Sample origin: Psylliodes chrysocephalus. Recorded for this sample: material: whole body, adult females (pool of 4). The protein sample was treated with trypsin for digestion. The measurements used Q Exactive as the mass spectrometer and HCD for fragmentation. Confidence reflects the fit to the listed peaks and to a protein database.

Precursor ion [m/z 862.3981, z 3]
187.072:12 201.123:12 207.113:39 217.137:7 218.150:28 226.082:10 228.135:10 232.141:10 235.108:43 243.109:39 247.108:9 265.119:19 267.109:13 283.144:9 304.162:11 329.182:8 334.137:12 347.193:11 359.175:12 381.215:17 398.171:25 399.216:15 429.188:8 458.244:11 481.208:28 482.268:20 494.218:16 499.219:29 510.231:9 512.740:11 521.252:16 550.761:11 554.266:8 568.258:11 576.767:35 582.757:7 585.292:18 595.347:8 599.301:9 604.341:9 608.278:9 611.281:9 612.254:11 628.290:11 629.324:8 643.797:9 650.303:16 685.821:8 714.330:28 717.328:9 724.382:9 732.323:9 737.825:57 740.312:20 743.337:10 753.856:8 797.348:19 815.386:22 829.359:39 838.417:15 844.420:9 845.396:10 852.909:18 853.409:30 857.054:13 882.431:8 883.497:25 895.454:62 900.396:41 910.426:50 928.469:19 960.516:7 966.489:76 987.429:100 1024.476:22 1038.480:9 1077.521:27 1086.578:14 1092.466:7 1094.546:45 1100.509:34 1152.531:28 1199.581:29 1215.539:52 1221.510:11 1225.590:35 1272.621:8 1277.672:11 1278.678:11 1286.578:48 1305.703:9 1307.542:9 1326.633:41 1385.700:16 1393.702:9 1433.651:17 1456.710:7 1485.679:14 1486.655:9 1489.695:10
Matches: {"GEVSHTEGINQFADLSADEWSHR": "90%"}
Mods: none
Molecular formula: C110H161N33O40
Monoisotopic mass: 2584.1579 Da
Precursor error: +5.6 ppm
Intensity explained: 38%
Bond coverage: 17 of 22
Precursor neutral mass: 2584.172 Da
Order taken from the database: G1-E2, V3-H5, S21-R23
Assigned peaks:
399.216: y3
585.292: y4
714.330: y5
829.359: y6
900.396: y7
987.429: y8
494.218: y8(2+)
1100.509: y9
550.761: y9(2+)
1215.539: y10
608.278: y10(2+)
1286.578: y11
643.797: y11(2+)
1433.651: y12
717.328: y12(2+)
1038.480: y18(2+)
187.072: b2
510.231: b5
611.281: b6
740.312: b7
797.348: b8
910.426: b9
1024.476: b10
512.740: b10(2+)
1152.531: b11
576.767: b11(2+)
650.303: b12(2+)
685.821: b13(2+)
1485.679: b14
743.337: b14(2+)
568.258: y4-17
882.431: a9